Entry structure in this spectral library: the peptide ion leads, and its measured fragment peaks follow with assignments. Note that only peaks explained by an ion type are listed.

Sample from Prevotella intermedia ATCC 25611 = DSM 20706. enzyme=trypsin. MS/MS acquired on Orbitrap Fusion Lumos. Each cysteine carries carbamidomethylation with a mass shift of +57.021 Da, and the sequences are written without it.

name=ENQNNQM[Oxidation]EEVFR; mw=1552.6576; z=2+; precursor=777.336
mz  RelativeIntensity [%]  label
101.071  22.2  imm Q
102.055  15.3  a1+
175.119  68.7  y1+
226.082  76.8  b2-H2O+
243.109  28.5  internal NQ
244.092  17.3  b2+
322.187  100.0  y2+
354.141  28.6  b3-H2O+
372.153  13.5  b3+
421.256  67.0  y3+
468.184  9.3  b4-H2O+
532.289  10.0  y4-H2O+
550.299  50.7  y4+
582.226  11.6  b5-H2O+
646.789  15.4  y10-H2O++
661.331  19.3  y5-H2O+
679.342  71.1  y5+
762.378  50.0  y6-CH4SO+
826.378  40.5  y6+
890.437  32.4  y7-CH4SO+
954.438  27.9  y7+
1004.481  45.7  y8-CH4SO+
1068.477  28.0  y8+
1118.523  54.3  y9-CH4SO+
1165.495  14.7  y9-NH3+
1182.521  29.9  y9+
1246.578  17.4  y10-CH4SO+
//
Match confidence: 0.99